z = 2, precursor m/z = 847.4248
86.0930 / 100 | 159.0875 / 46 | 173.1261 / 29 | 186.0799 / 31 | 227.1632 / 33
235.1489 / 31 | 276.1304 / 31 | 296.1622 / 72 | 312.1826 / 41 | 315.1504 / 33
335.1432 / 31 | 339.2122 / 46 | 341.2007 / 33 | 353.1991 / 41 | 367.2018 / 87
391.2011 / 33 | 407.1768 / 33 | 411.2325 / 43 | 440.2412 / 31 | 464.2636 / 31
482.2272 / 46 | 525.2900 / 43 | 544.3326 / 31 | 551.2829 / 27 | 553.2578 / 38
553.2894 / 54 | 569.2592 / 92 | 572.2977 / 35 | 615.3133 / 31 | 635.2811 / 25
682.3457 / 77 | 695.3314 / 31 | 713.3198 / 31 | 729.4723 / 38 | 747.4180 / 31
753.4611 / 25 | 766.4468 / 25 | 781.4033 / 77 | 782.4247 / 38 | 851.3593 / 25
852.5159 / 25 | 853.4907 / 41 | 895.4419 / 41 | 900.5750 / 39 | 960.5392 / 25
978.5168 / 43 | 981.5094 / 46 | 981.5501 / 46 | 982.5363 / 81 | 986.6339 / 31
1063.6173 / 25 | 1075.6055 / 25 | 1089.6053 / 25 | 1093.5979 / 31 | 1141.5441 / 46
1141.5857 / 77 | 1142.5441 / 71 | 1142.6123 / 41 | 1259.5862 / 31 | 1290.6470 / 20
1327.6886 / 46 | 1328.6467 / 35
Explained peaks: 335.1432 y2, 482.2272 y3, 569.2592 y4, 682.3457 y5, 781.4033 y6, 981.5094 y8, 1141.5441 y9, 296.1622 b3, 367.2018 b4, 553.2894 b5, 713.3198 b6, 525.2900 a5
Proposed peptide: (-17.03)-QLAAWC(+57.02)SLVLSFC(+57.02)R
Reliability: 99%
Mods: cyclisation to pyroglutamate on the N-terminus, carbamidomethylation on C6 and carbamidomethylation on C13 | Calculated mass: 1692.8116 Da | Precursor mass error: +13.8 ppm | Matched intensity: 27% | Bonds covered: 9 of 13 | From protein: Vacuolar protein-sorting-associated protein 25 (VPS25, Q9BRG1) | Residues: 29-42

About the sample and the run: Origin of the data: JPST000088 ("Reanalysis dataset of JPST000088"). The sample under study is from Homo sapiens. Human dermal fibroblast proteome digested, analysed without prefractionation on a two-meter-long monolithic silica C18 capillary column coupled to a TripleTOF 5600; searched with ProteinPilot, X!Tandem and Comet at 1% FDR. The protease used was trypsin. Data acquired on TripleTOF 5600.